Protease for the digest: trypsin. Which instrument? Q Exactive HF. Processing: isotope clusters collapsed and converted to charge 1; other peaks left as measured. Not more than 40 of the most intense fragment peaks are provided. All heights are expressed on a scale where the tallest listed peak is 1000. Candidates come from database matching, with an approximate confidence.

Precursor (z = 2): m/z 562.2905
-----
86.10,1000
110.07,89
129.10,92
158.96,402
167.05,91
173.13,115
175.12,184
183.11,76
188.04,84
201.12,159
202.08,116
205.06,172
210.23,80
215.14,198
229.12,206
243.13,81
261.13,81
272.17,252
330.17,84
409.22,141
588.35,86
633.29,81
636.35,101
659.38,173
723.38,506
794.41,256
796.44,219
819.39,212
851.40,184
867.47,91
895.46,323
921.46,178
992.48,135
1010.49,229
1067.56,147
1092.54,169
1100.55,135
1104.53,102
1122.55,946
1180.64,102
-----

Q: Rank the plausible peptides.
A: LDTASNLFSR
Assignment confidence: very high, 99%
Runners-up: none found

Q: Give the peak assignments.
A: 86.10 immonium L/I, 175.12 y1, 201.12 a2, 202.08 internal SN, 229.12 b2, 330.17 b3, 409.22 y3, 636.35 y5, 723.38 y6, 794.41 y7, 895.46 y8, 992.48 y9-H2O, 1010.49 y9

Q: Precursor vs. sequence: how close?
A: Theoretical m/z = 562.2907, thus error = -0.4 ppm.